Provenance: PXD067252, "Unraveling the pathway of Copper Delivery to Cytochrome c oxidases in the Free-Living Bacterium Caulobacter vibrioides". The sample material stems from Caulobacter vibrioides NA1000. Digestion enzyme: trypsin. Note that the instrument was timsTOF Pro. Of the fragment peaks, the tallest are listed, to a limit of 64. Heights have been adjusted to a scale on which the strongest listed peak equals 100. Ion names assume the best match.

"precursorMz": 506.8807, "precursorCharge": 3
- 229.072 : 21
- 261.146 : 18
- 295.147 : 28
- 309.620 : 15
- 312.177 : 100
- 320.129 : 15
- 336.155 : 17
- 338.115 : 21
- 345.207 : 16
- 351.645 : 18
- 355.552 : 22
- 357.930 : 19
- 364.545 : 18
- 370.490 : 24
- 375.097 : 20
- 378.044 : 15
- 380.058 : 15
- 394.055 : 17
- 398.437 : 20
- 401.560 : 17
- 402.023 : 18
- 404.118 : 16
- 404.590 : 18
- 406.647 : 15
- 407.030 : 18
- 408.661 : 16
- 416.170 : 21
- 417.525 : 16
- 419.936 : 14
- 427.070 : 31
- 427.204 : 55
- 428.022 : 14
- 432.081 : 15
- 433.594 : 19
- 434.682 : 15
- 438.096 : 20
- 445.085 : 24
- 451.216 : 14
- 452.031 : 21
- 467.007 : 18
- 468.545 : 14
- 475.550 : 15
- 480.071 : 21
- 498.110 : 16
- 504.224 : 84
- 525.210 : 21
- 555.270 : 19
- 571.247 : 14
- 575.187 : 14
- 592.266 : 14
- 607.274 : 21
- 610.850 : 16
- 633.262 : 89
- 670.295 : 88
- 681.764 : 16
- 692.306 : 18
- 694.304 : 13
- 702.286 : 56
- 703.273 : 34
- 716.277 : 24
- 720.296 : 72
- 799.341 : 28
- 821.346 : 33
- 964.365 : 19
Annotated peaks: 312.177 is y2; 633.262 is b5; 670.295 is y5; 504.224 is b4; 720.296 is b6; 702.286 is b6-H2O; 427.204 is y3; 703.273 is b6-NH3; 295.147 is y2-NH3; 799.341 is y6; 416.170 is b7-H2O++; 555.270 is y4; 964.365 is b8; 351.645 is b6-H2O++; 692.306 is a6; 434.682 is y7-H2O++; 694.304 is y11++
Sequences that fit:
1. MRTDESEDQDHR, 99%
Elemental formula: C57H91N21O26S; Error: +2.5 ppm; Bonds covered: 8 of 11; Observed mass: 1517.620 Da